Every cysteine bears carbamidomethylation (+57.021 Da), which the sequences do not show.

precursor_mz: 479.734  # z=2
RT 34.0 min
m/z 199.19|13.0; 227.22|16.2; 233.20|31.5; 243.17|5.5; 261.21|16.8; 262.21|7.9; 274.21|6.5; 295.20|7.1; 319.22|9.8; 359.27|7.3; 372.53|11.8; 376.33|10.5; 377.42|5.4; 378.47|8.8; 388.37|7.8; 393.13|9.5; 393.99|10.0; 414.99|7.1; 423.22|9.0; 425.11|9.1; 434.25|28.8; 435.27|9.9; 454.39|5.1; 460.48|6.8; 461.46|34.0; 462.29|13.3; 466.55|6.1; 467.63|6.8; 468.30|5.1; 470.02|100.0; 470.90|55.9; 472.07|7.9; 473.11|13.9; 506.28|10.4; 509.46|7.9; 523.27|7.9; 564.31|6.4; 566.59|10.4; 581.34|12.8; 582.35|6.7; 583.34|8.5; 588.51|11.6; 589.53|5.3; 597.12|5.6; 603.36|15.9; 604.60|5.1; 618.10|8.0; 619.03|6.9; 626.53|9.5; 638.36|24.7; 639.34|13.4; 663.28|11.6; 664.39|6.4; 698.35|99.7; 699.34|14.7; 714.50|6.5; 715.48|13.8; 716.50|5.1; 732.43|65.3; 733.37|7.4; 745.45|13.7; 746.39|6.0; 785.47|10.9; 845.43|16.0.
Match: WGPELDIE [80%]; else other [20%]
Measured neutral mass: 957.453 Da
Ions assigned:
  243.17 y2-18
  261.21 y2
  376.33 y3
  583.34 b5
  698.35 b6
  699.34 b6+i
  715.48 y6
  716.50 y6+i

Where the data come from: In terms of species, the sample is from Homo sapiens. The sample: strain: Calu-3; material: lung epithelial cells. The digest was prepared with trypsin. The instrument was LTQ Orbitrap Velos, and the fragmentation method was CID. The fragment scans are low resolution (about ±0.5 m/z).